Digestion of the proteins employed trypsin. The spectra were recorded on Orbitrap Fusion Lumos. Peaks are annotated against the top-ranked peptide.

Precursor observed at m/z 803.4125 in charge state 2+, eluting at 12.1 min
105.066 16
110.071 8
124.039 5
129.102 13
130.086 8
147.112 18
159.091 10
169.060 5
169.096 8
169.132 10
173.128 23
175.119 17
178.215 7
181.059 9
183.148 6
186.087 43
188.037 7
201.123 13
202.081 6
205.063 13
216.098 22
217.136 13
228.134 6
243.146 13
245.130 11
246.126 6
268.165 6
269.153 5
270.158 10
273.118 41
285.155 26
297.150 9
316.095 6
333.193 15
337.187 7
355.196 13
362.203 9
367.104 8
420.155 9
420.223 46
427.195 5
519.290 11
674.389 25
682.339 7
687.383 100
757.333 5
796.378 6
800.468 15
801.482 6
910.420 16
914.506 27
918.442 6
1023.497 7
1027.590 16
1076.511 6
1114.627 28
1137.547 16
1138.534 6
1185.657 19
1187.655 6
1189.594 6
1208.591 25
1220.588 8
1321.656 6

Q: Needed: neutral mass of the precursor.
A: 1604.810 Da, obtained as 2 × (m/z − 1.00728).

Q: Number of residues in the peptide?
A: The peptide is 14 residues long.

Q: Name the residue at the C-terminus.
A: Arginine (R)

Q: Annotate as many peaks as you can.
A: {"186.087": "b2", "285.155": "b3", "1208.591": "y10", "175.119": "y1", "910.420": "y7", "1137.547": "y9", "682.339": "y5", "1023.497": "y8", "1321.656": "y11", "796.378": "y6", "169.060": "b2-NH3"}

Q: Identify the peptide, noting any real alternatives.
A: {"ANVIANINNC(cam)LSFR": "firm, 99%"}

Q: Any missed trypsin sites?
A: None were missed.

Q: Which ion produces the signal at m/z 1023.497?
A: m/z 1023.497 is assigned as y8, that is, the last 8 residues (INNCLSFR), charge 1+.

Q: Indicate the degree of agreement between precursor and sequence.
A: The error is +0.7 ppm, given a calculated m/z of 803.4119.